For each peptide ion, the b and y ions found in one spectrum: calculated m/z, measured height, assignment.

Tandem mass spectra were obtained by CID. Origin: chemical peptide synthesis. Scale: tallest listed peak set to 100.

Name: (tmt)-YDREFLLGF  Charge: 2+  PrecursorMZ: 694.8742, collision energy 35
-----
223.11 = 3% = y2
336.19 = 4% = y3
397.21 = 15% = b4 2+
449.28 = 3% = y4
470.74 = 27% = b5 2+
508.26 = 1% = b2
527.28 = 100% = b6 2+
583.82 = 76% = b7 2+
596.34 = 3% = y5
612.33 = 78% = b8 2+
664.36 = 36% = b3
725.39 = 3% = y6
793.40 = 7% = b4
940.47 = 15% = b5
1053.56 = 35% = b6
1166.64 = 10% = b7
1223.66 = 5% = b8
-----

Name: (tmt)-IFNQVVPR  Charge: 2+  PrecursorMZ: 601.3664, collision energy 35
-----
175.12 = 7% = y1
272.17 = 22% = y2
343.25 = 37% = b1
371.24 = 7% = y3
430.24 = 2% = y7 2+
470.31 = 9% = y4
490.32 = 17% = b2
604.37 = 4% = b3
712.41 = 20% = y6
732.42 = 45% = b4
831.49 = 54% = b5
859.48 = 100% = y7
930.56 = 88% = b6
1027.61 = 11% = b7
-----

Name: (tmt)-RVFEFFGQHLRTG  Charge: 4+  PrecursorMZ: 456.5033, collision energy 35
-----
193.64 = 2% = b1 2+
292.17 = 23% = y5 2+
316.71 = 2% = b3 2+
333.19 = 14% = y3
381.23 = 26% = b4 2+
384.71 = 4% = y7 2+
386.27 = 1% = b1
446.27 = 57% = y4
446.89 = 20% = y11 3+
459.91 = 2% = b9 3+
497.61 = 4% = b10 3+
528.30 = 13% = b6 2+
531.78 = 7% = y9 2+
549.64 = 3% = b11 3+
556.81 = 53% = b7 2+
583.33 = 32% = y5
596.30 = 1% = y10 2+
620.84 = 100% = b8 2+
669.83 = 1% = y11 2+
689.37 = 6% = b9 2+
711.39 = 1% = y6
761.45 = 1% = b4
768.41 = 2% = y7
908.52 = 1% = b5
1112.61 = 1% = b7
-----

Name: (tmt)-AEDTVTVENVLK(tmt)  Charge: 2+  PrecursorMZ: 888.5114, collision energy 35
-----
301.21 = 8% = b1
376.28 = 36% = y1
430.25 = 18% = b2
489.36 = 31% = y2
545.28 = 100% = b3
588.43 = 12% = y3
646.32 = 28% = b4
673.89 = 1% = y10 2+
702.47 = 38% = y4
745.39 = 37% = b5
831.51 = 45% = y5
846.44 = 23% = b6
930.58 = 22% = y6
945.51 = 18% = b7
1031.63 = 53% = y7
1074.55 = 29% = b8
1130.70 = 16% = y8
1188.59 = 20% = b9
1231.75 = 75% = y9
1287.66 = 26% = b10
1346.77 = 13% = y10
1400.75 = 20% = b11
1475.82 = 8% = y11
-----

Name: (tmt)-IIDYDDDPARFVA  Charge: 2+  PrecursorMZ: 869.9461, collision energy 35
-----
343.25 = 4% = b1
456.34 = 4% = b2
492.29 = 1% = y4
571.37 = 24% = b3
642.28 = 1% = y11 2+
660.38 = 100% = y6
702.35 = 4% = b10 2+
734.43 = 3% = b4
775.41 = 17% = y7
825.42 = 9% = b12 2+
849.46 = 14% = b5
890.44 = 6% = y8
964.48 = 22% = b6
1005.46 = 1% = y9
1079.51 = 80% = b7
1168.53 = 15% = y10
1283.55 = 3% = y11
1396.64 = 4% = y12
-----

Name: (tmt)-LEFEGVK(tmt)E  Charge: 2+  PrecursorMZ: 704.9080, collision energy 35
-----
331.21 = 10% = y4 2+
343.25 = 38% = b1
469.26 = 2% = y6 2+
472.30 = 76% = b2
505.32 = 39% = y2
604.39 = 11% = y3
619.37 = 26% = b3
631.38 = 100% = b7 2+
661.41 = 100% = y4
748.41 = 70% = b4
790.45 = 36% = y5
805.43 = 21% = b5
904.50 = 32% = b6
937.52 = 81% = y6
1066.56 = 59% = y7
-----

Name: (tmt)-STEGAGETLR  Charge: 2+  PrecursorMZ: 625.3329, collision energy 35
-----
175.12 = 4% = y1
288.20 = 8% = y2
317.20 = 14% = b1
389.25 = 61% = y3
418.25 = 12% = b2
547.29 = 74% = b3
575.31 = 9% = y5
604.31 = 26% = b4
646.35 = 6% = y6
675.35 = 38% = b5
703.37 = 85% = y7
732.37 = 19% = b6
832.42 = 16% = y8
861.42 = 100% = b7
933.46 = 29% = y9
962.46 = 51% = b8
1075.55 = 33% = b9
-----

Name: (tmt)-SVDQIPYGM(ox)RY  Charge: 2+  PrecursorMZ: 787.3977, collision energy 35
-----
531.30 = 100% = b3
659.36 = 20% = b4
696.86 = 10% = b10 2+
772.44 = 40% = b5
802.36 = 20% = y6
1043.50 = 50% = y8
-----

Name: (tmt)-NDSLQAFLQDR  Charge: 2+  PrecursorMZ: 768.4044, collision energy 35
-----
290.15 = 2% = y2
339.68 = 2% = y5 2+
344.21 = 15% = b1
418.20 = 5% = y3
459.24 = 86% = b2
531.29 = 10% = y4
546.27 = 22% = b3
659.36 = 18% = b4
678.36 = 13% = y5
749.39 = 22% = y6
787.41 = 34% = b5
858.45 = 42% = b6
877.45 = 21% = y7
990.54 = 12% = y8
1005.52 = 43% = b7
1077.57 = 100% = y9
1118.60 = 24% = b8
1192.60 = 17% = y10
1246.66 = 8% = b9
1361.69 = 52% = b10
-----

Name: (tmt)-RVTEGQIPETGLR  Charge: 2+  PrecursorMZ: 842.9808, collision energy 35
-----
288.20 = 1% = y2
345.22 = 6% = y3
386.27 = 19% = b1
446.27 = 80% = y4
450.76 = 3% = b6 2+
457.26 = 3% = y8 2+
485.34 = 4% = b2
507.30 = 8% = b7 2+
555.83 = 2% = b8 2+
575.31 = 3% = y5
586.39 = 10% = b3
620.35 = 14% = b9 2+
650.35 = 2% = y12 2+
670.87 = 7% = b10 2+
672.37 = 45% = y6
699.38 = 25% = b11 2+
715.43 = 77% = b4
755.92 = 33% = b12 2+
772.45 = 8% = b5
785.45 = 11% = y7
900.51 = 16% = b6
913.51 = 4% = y8
970.53 = 100% = y9
1013.59 = 47% = b7
1099.57 = 7% = y10
1110.65 = 3% = b8
1200.62 = 18% = y11
1239.69 = 89% = b9
1299.69 = 40% = y12
1340.74 = 3% = b10
1397.76 = 6% = b11
1510.84 = 35% = b12
-----

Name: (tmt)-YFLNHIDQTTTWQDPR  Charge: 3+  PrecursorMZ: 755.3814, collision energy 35
-----
272.17 = 52% = y2
387.20 = 2% = y3
452.75 = 23% = b5 2+
509.29 = 9% = b6 2+
515.26 = 3% = y4
540.30 = 2% = b2
566.77 = 16% = y9 2+
630.83 = 17% = b8 2+
653.39 = 8% = b3
680.83 = 2% = y11 2+
681.36 = 11% = b9 2+
701.34 = 11% = y5
731.88 = 8% = b10 2+
749.36 = 2% = y12 2+
767.43 = 16% = b4
782.40 = 3% = b11 2+
802.38 = 6% = y6
862.92 = 6% = y14 2+
875.44 = 5% = b12 2+
903.43 = 9% = y7
904.49 = 12% = b5
936.46 = 2% = y15 2+
939.47 = 6% = b13 2+
996.99 = 100% = b14 2+
1004.48 = 6% = y8
1017.57 = 6% = b6
1045.51 = 2% = b15 2+
1132.54 = 9% = y9
1247.57 = 14% = y10
1260.66 = 2% = b8
1360.65 = 3% = y11
1361.71 = 3% = b9
-----

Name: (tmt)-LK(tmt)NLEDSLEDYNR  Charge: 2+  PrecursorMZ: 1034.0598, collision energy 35
-----
343.25 = 2% = b1
452.23 = 40% = y3
567.25 = 16% = y4
586.36 = 7% = b6 2+
629.87 = 3% = b7 2+
686.42 = 2% = b8 2+
696.29 = 2% = y5
700.51 = 8% = b2
750.94 = 5% = b9 2+
808.45 = 20% = b10 2+
809.38 = 9% = y6
814.56 = 11% = b3
862.94 = 5% = y12 2+
889.98 = 4% = b11 2+
896.41 = 100% = y7
927.64 = 8% = b4
947.00 = 9% = b12 2+
1011.44 = 17% = y8
1056.68 = 16% = b5
1140.48 = 5% = y9
1171.71 = 98% = b6
1253.56 = 4% = y10
1258.74 = 3% = b7
1367.61 = 7% = y11
1371.82 = 4% = b8
1500.87 = 13% = b9
1615.89 = 33% = b10
1724.87 = 2% = y12
1778.96 = 1% = b11
1893.00 = 5% = b12
-----